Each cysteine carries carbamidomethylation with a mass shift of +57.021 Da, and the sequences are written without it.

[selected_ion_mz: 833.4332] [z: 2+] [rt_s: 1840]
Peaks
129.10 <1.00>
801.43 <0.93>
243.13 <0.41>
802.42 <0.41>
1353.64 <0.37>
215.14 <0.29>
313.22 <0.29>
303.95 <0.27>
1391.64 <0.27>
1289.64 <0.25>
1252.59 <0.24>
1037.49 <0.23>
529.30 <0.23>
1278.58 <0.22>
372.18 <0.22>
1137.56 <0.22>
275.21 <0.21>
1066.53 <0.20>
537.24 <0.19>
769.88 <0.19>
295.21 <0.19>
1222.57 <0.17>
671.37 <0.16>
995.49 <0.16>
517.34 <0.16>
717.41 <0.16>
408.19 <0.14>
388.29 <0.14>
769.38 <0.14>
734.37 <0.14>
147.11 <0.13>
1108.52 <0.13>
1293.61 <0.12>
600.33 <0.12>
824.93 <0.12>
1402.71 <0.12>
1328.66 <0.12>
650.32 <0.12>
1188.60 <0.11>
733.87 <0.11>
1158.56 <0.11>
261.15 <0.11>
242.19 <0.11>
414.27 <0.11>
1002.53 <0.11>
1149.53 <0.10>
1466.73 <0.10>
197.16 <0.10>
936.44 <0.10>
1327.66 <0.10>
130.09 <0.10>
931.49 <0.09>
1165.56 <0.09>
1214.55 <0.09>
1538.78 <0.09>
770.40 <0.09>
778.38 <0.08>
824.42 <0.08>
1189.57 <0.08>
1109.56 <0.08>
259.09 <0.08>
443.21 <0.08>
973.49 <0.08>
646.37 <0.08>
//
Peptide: KAITDAAMM[Oxidation]AEELKK (moderate); else KAITDAAM[Oxidation]MAEELKK (very low)
Measured neutral mass: 1664.852 Da
Explained peaks (top candidate):
| m/z | ion |
|---|---|
| 129.10 | y1-H2O |
| 130.09 | y1-NH3 |
| 147.11 | y1 |
| 215.14 | int IT |
| 242.19 | int LK |
| 259.09 | int EE |
| 275.21 | y2 |
| 295.21 | b3-H2O |
| 313.22 | b3 |
| 388.29 | y3 |
| 414.27 | b4 |
| 517.34 | y4 |
| 529.30 | b5 |
| 600.33 | b6 |
| 646.37 | y5 |
| 671.37 | b7 |
| 717.41 | y6 |
| 733.87 | y13 2+ |
| 734.37 | y13 2+ 13C |
| 769.38 | y14 2+ |
| 769.88 | y14 2+ 13C |
| 801.43 | parent-CH4SO 2+ |
| 824.42 | parent-H2O 2+ |
| 931.49 | y8-CH4SO |
| 995.49 | y8 |
| 1002.53 | y9-CH4SO |
| 1066.53 | y9 |
| 1137.56 | y10 |
| 1149.53 | b11 |
| 1188.60 | y11-CH4SO |
| 1252.59 | y11 |
| 1278.58 | b12 |
| 1289.64 | y12-CH4SO |
| 1327.66 | b13-CH4SO |
| 1328.66 | b13-CH4SO 13C |
| 1353.64 | y12 |
| 1391.64 | b13 |
| 1466.73 | y13 |
Probable second peptide in the scan: LEEAGGATSAQIEM[Oxidation]NK/2 at m/z 832.89, with b2 243.13, y2 261.15, b3 372.18, y3 408.19, b4 443.21, y4 537.24, y6 778.38, y9 1037.49, y11 1165.56, y12 1222.57, y13 1293.61

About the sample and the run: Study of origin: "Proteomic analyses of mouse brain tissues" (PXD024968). Organism of origin: Mus musculus. Cleavage enzyme: trypsin. The spectra come from Q Exactive HF, and fragmentation was by HCD.